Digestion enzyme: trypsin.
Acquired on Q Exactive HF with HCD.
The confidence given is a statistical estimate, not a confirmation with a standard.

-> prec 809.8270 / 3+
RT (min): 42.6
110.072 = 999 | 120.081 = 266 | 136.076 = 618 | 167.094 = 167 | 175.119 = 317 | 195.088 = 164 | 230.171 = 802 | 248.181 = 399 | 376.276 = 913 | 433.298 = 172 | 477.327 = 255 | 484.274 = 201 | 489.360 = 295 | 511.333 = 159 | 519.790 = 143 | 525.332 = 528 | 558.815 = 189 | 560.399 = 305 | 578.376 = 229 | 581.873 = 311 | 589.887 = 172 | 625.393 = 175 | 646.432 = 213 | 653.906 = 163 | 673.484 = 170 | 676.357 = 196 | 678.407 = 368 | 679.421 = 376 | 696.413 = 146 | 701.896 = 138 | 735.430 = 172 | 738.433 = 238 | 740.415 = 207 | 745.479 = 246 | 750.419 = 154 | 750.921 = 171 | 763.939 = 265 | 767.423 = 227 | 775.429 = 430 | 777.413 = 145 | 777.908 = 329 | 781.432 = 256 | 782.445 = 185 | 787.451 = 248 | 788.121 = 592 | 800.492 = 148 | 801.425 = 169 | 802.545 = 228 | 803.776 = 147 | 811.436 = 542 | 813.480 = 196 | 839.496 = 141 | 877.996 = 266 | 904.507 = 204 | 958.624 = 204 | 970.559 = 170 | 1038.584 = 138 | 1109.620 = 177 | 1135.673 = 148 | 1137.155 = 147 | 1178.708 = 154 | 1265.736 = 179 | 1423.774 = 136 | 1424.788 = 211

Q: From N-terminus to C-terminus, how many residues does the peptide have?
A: 16 amino acid residues.

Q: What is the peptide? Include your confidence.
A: [TMT6plex]-K[TMT6plex]EPVHLSGYGVELAIK[TMT6plex] (99%)

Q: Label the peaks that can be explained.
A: 376.276 y1, 489.360 y2, 560.399 y3, 673.484 y4, 958.624 y7, 1178.708 y9, 1265.736 y10, 525.332 b5^2+, 581.873 b6^2+, 625.393 b7^2+, 653.906 b8^2+, 735.430 b9^2+, 763.939 b10^2+, 813.480 b11^2+, 877.996 b12^2+, 110.072 H immonium, 136.076 Y immonium, 230.171 intact tag
Apparently also in the isolation window: [TMT6plex]-ITSFPESESYSYETTTK[TMT6plex] (3+, m/z 810.08): 477.327 y2, 578.376 y3, 678.407 b4, 679.421 y4, 904.507 b6